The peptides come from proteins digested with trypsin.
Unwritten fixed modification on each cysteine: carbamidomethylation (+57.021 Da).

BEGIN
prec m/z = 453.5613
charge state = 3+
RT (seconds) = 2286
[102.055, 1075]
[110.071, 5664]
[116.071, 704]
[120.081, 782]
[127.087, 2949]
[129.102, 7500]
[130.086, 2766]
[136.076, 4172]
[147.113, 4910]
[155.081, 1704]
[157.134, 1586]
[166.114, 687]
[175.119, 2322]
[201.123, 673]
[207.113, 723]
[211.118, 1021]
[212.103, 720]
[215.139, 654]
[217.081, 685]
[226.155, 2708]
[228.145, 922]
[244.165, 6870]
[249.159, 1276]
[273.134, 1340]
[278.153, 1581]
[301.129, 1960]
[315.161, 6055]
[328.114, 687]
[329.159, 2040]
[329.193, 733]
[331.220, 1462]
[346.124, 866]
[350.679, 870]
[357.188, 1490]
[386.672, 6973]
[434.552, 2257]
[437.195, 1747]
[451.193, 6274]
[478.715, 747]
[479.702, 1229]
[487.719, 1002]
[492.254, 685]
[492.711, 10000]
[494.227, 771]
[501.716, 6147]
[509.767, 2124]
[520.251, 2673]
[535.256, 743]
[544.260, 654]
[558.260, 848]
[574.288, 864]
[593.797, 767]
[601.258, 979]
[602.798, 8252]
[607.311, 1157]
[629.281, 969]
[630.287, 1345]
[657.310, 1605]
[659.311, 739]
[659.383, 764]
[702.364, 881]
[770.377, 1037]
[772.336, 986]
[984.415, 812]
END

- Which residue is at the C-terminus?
  Residue: lysine (K).

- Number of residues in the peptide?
  Its length is 11 residues.

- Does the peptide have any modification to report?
  No, none.

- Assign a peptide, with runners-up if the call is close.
  AREYHDETLPK, 99%

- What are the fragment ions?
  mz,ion
492.711,b8-H2O++
129.102,y1-H2O+
386.672,b6++
244.165,y2+
451.193,b7++
501.716,b8++
110.071,H immonium
147.113,y1+
136.076,Y immonium
130.086,y1-NH3+
226.155,y2-H2O+
520.251,b4+
329.159,b5++
301.129,int. YH
657.310,b5+
357.188,b3+
273.134,int. YH-CO
102.055,E immonium
211.118,b2-NH3+
772.336,b6+
228.145,b2+
702.364,y6+
346.124,int. DET
558.260,b9++
984.415,b8-H2O+
329.193,a3+
328.114,int. DET-H2O
492.254,a4+
215.139,int. TL

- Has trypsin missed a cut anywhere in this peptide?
  The peptide has 1, after R2.